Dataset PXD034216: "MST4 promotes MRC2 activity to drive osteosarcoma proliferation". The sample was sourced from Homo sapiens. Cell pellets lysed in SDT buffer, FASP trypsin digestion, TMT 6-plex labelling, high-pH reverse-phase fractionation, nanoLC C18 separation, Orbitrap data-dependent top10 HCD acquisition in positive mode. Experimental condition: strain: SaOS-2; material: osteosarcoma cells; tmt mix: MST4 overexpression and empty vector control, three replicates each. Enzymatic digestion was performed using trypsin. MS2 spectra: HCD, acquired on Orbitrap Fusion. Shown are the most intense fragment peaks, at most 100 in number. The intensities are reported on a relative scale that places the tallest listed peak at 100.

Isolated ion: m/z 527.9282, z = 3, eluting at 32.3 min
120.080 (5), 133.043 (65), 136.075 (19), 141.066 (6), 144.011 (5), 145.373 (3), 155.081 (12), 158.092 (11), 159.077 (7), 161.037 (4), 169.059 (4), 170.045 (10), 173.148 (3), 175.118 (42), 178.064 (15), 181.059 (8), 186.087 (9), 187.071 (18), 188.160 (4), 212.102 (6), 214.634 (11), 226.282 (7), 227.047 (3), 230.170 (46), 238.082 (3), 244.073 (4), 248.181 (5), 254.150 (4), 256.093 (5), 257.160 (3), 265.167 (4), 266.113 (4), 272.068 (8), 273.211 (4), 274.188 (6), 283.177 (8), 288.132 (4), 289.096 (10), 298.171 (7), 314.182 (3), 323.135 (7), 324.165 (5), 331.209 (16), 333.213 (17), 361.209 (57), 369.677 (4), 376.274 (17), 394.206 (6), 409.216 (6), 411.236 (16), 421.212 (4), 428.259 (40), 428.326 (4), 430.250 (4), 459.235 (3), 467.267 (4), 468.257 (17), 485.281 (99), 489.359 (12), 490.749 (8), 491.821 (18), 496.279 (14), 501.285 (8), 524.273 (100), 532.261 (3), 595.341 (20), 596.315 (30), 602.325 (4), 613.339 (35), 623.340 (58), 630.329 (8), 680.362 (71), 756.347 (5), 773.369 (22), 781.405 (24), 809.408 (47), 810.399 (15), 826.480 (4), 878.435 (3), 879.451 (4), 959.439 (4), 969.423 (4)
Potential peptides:
  [+229.1629]-MYVGEC[+57.0215]QGPGVR 99%
Modifications: a TMT 6/10/11-plex tag on the N-terminus and carbamidomethylation on C6 | Formula: C64[13C]4H109N18[15N]O20S2 | Theoretical neutral mass: 1580.7642 Da | Precursor error: -0.9 ppm | Share of listed intensity explained: 77% | Bond coverage: 11 of 11 | From protein: Rab3 GTPase-activating protein catalytic subunit (RAB3GAP1, Q15042) | Protein's organism: Homo sapiens | Measured neutral mass: 1580.763 Da | Order not fixed by the main ion series: none
Fragment assignments: 175.118: y_1, 274.188: y_2, 331.209: y_3, 428.259: y_4, 214.634: y_4^2+, 485.281: y_5, 613.339: y_6, 773.369: y_7, 959.439: y_9, 361.209: b_1, 524.273: b_2, 623.340: b_3, 680.362: b_4, 809.408: b_5, 158.092: y_1-NH3, 257.160: y_2-NH3, 314.182: y_3-NH3, 411.236: y_4-NH3, 468.257: y_5-NH3, 596.315: y_6-NH3, 756.347: y_7-NH3, 333.213: a_1, 496.279: a_2, 595.341: a_3, 781.405: a_5, 155.081: internal GP, 159.077: internal GE-CO, 169.059: internal GE-H2O, 186.087: internal QG, 187.071: internal GE, 212.102: internal GPG, 254.150: internal PGV, 289.096: internal C[+57.0215]Q, 133.043: imm. C(cam), 136.075: imm. Y, 230.170: intact tag